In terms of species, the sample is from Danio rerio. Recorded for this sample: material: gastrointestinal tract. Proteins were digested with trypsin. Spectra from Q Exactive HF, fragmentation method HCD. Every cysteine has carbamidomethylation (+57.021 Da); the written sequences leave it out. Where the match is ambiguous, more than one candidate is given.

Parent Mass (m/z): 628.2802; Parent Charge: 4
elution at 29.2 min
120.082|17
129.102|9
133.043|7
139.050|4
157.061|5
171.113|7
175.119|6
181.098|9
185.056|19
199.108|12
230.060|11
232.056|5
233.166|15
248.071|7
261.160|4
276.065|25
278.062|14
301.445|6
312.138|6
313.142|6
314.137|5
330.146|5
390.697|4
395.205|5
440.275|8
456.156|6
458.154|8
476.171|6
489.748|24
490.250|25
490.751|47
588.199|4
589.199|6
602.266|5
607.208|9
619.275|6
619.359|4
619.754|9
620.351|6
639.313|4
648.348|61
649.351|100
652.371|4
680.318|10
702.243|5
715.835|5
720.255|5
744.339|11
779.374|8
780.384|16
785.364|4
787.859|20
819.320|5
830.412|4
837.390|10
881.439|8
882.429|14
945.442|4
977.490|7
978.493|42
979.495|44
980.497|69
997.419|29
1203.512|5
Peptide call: EDDGSSFVVSGAGVEEDSSTDHRK (fairly confident, 90%)
PTMs: none | Molecular formula: C101H156N30O45 | Precursor error: +3.0 ppm | Matched intensity: 14% | Bonds covered: 9 of 23 | Organism: Danio rerio
Identified fragments: 440.275 y3, 830.412 y7, 945.442 y8, 1203.512 y10, 602.266 y10 2+, 680.318 y12 2+, 715.835 y13 2+, 744.339 y14 2+, 787.859 y15 2+, 837.390 y16 2+, 129.102 y1-H2O, 720.255 b7-H2O, 819.320 b8-H2O, 120.082 immonium F